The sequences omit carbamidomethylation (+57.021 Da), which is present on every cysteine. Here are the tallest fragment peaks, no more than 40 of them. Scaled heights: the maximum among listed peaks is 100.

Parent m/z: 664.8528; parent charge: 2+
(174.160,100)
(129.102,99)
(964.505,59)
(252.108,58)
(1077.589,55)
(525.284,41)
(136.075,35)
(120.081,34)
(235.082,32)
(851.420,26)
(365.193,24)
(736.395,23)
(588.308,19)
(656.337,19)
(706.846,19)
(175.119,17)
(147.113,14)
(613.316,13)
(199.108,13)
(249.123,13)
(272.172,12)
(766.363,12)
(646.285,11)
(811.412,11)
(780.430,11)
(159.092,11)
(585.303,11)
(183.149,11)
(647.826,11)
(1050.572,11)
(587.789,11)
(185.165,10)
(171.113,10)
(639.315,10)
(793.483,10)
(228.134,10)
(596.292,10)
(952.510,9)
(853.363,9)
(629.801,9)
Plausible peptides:
1. NHLLDATEIFR	99%
PTMs: none
Elemental formula: C59H93N17O18
Monoisotopic mass: 1327.6884 Da
Precursor mass error: +2.0 ppm
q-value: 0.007
From protein: Cornichon family protein (CAALFM_C307130WA, A0A1D8PKP3)
Protein positions: 91-101
Annotated peaks:
(174.160,100) ?
(129.102,99) ?
(964.505,59) y8
(252.108,58) b2
(1077.589,55) y9
(525.284,41) ?
(136.075,35) ?
(120.081,34) immonium F
(235.082,32) b2-17
(851.420,26) y7
(365.193,24) b3
(736.395,23) y6
(588.308,19) ?
(656.337,19) p-17^2+
(706.846,19) ?
(175.119,17) y1
(147.113,14) ?
(613.316,13) ?
(199.108,13) ?
(249.123,13) ?
(272.172,12) ?
(766.363,12) ?
(646.285,11) ?
(811.412,11) ?
(780.430,11) ?
(159.092,11) ?
(585.303,11) ?
(183.149,11) ?
(647.826,11) ?
(1050.572,11) ?
(587.789,11) ?
(185.165,10) ?
(171.113,10) ?
(639.315,10) ?
(793.483,10) ?
(228.134,10) ?
(596.292,10) ?
(952.510,9) ?
(853.363,9) ?
(629.801,9) ?

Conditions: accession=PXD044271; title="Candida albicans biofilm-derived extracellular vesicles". Sample origin: Candida albicans. Sample conditions: strain: SC5314; material: biofilm-derived extracellular vesicles; medium: RPMI 1640 with HEPES; time: 48 h biofilm growth. Digestion: trypsin. Instrument: Q Exactive HF.